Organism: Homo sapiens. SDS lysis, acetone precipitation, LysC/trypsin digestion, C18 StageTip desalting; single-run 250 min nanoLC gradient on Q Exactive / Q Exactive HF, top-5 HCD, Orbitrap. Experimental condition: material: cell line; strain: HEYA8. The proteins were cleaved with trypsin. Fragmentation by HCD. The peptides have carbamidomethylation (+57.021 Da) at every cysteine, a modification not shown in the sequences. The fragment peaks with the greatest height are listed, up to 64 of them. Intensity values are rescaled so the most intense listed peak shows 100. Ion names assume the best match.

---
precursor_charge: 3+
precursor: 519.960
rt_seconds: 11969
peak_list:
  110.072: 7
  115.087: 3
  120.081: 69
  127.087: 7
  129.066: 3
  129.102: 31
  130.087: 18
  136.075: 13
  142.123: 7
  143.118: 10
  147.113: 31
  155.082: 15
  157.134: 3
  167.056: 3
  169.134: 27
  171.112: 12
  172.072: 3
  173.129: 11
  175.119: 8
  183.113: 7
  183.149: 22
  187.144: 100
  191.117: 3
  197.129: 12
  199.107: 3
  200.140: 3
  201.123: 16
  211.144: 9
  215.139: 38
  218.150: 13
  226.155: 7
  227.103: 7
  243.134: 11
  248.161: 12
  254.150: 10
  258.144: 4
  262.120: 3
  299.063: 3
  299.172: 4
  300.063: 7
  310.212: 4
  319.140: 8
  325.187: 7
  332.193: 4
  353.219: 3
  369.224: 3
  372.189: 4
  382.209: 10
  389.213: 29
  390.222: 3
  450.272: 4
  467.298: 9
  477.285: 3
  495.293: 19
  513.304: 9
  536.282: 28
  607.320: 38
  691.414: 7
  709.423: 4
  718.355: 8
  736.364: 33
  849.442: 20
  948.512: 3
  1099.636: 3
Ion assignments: y1 = 147.11; y2 = 218.15; y3 = 332.19; y4 = 389.21; y5 = 536.28; y6 = 607.32; y7 = 736.36; y8 = 849.44; y9 = 948.51; b2 = 215.14; b6 = 513.30; b8 = 709.42; y1-H2O = 129.10; y1-NH3 = 130.09; y2-H2O = 200.14; y2-NH3 = 201.12; y4-NH3 = 372.19; y7-H2O = 718.36; b2-H2O = 197.13; b3-H2O = 310.21; b6-H2O = 495.29; b8-H2O = 691.41; a2 = 187.14; internal-GP-CO = 127.09; internal-GA = 129.07; internal-LG-CO = 143.12; internal-GP = 155.08; internal-LG = 171.11; internal-GN = 172.07; internal-LE = 243.13; internal-GPV = 254.15; internal-LGAG = 299.17; internal-FGN = 319.14; internal-AGPV = 325.19; F immonium = 120.08
Leading candidate: TILGAGPVLEAFGNAK
Assignment confidence: 0.99
Competing matches: none found
Mods: none | Calculated mass: 1556.8562 Da | Intensity explained: 75% | Backbone bonds with an ion: 11 of 15 | Species: Homo sapiens